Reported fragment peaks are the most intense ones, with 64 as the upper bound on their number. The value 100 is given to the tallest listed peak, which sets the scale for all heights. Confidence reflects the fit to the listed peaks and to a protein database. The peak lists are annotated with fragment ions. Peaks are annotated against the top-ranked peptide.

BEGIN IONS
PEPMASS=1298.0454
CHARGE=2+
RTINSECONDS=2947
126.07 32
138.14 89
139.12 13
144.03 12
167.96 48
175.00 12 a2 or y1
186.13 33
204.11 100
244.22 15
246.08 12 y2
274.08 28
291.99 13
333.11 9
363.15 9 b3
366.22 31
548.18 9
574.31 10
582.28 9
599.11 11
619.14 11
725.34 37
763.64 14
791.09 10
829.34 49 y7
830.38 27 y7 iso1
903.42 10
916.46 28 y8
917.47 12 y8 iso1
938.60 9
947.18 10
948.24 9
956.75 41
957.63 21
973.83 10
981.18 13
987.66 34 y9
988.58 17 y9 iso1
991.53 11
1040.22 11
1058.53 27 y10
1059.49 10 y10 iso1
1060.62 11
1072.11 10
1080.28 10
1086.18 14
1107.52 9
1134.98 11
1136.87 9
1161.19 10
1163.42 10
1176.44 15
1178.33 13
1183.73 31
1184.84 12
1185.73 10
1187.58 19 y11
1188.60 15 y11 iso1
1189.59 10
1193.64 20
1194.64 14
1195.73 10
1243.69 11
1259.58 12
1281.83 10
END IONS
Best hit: MAC[Carbamidomethyl]VDINEC[Carbamidomethyl]DEAEAASPLC[Carbamidomethyl]VNAR (prob. 0.90)
PTMs: carbamidomethylation on C3, carbamidomethylation on C9 and carbamidomethylation on C19 | Elemental formula: C102H167N31O40S4 | Bonds covered: 7 of 22 | Species: Homo sapiens | Residues the ladder does not order: M1-C3, V4-A12, P17-N21, A22-R23

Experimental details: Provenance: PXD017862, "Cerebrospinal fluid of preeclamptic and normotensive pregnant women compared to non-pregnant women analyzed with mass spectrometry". Sample: Homo sapiens. CSF (1 mL) taken before anesthetic administration, centrifuged within one hour, stored at -80 °C; label-free LC-MS/MS on an Orbitrap Fusion Lumos. Sample conditions: material: cerebrospinal fluid. The digesting enzyme was trypsin. The peptides were measured on Orbitrap Fusion Lumos. Low-resolution MS/MS; allow 0.5 m/z on fragment masses.